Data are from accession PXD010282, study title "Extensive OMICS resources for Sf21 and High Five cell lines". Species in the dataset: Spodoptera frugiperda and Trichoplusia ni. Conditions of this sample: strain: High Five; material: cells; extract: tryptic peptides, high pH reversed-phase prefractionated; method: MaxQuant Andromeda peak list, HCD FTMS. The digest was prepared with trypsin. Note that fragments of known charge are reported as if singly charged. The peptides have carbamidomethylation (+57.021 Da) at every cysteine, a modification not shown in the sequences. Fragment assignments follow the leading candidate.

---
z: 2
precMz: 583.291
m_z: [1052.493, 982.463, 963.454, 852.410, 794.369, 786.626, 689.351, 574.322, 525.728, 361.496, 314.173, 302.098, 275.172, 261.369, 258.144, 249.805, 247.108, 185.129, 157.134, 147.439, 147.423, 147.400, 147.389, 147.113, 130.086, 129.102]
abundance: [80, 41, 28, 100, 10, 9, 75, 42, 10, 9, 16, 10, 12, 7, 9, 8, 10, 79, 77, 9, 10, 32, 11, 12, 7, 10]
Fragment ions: 147.11 y(1), 275.17 y(2), 574.32 y(5), 689.35 y(6), 852.41 y(7), 1052.49 y(9), 185.13 b(2), 314.17 b(3), 129.10 y(1)-H2O, 130.09 y(1)-NH3, 258.14 y(2)-NH3, 963.45 y(8)-H2O, 157.13 a(2), 302.10 DGE internal
Assignment: LAEYDGEIQK, probability 99%
PTMs: none
Formula: C51H80N12O19
Monoisotopic mass: 1164.5663 Da
Bonds covered: 7 of 9
Source protein: Neuferricin homolog (LOC113491727, A0A7E5V8R2)
Taxon: Trichoplusia ni
Precursor neutral mass: 1164.567 Da
Residues the ladder does not order: G6-I8